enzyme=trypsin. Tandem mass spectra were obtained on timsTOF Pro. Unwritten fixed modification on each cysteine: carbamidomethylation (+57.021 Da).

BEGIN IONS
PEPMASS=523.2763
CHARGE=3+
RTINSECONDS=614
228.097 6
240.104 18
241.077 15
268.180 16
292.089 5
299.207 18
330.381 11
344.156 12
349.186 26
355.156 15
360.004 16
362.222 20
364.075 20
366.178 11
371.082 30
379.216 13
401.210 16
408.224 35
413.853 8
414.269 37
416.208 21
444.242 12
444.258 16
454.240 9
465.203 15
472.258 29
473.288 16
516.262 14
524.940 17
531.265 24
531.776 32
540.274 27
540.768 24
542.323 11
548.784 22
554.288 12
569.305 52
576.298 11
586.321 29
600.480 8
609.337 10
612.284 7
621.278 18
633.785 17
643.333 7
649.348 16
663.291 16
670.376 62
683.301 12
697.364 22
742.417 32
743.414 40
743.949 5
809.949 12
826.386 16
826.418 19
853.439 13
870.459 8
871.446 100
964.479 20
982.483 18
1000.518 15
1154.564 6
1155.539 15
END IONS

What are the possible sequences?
{"KSGQAPQEAEQPVAK": "99%"}

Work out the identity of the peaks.
871.45 y8 | 569.31 b6 | 414.27 y4 | 742.42 y7 | 472.26 b5 | 540.27 y10-17^2 | 349.19 b7^2 | 697.36 b7 | 548.78 y10^2 | 826.42 b8 | 982.48 y9-17 | 299.21 y3-18 | 401.21 b4 | 444.26 a5 | 853.44 y8-18 | 344.16 internal SGQA | 683.30 internal PQEAEQ | 542.32 y5 | 454.24 b5-18 | 1154.56 b11

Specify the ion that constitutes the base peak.
The signal at m/z 871.446 is annotated y8: the last 8 residues (EAEQPVAK), charge 1+.

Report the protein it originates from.
Tellurite resistance TerB family protein (BruAb1_0886, Q57DN3), residues 82 to 96.